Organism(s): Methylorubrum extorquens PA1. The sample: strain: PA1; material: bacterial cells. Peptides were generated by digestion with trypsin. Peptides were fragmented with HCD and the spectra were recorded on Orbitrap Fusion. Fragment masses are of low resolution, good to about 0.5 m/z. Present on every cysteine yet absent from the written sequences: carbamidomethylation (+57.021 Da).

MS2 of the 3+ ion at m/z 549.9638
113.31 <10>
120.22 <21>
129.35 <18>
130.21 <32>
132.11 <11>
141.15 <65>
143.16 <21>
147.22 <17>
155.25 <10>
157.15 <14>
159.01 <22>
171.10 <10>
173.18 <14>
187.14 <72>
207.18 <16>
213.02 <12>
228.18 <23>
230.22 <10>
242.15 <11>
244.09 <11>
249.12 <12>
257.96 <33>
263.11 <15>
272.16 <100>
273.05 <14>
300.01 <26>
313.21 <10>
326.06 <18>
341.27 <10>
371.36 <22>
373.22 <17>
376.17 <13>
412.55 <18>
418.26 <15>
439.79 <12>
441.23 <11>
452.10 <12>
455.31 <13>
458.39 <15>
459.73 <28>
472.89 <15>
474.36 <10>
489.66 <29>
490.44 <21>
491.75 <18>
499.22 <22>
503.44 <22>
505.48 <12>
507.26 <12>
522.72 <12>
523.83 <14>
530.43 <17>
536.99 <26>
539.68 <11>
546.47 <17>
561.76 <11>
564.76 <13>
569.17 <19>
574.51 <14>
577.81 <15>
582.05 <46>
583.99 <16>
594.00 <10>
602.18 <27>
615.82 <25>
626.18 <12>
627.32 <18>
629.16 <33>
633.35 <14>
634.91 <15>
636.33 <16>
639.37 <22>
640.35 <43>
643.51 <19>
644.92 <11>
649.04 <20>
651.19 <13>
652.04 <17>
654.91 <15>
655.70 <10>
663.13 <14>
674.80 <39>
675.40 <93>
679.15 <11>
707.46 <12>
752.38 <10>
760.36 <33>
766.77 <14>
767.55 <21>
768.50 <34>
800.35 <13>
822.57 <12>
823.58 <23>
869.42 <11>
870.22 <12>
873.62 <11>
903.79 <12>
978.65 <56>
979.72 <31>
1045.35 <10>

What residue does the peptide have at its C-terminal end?
Lysine, i.e. K.

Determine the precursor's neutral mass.
Using (m/z − 1.00728) × 3, the mass is 1646.870 Da.

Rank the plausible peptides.
LWADALGVDAKDFVK
Posterior probability: 99%

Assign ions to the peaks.
F immonium = 120.22; y_1 = 147.22; W immonium = 159.01; a_2 = 272.16; b_3 = 371.36; y_10^2 = 546.47; y_11^2 = 582.05; y_5 = 636.33; y_12^2 = 639.37; y_13^2 = 674.80; y_6 = 707.46; y_7 = 822.57; y_9 = 978.65; y_9 13C = 979.72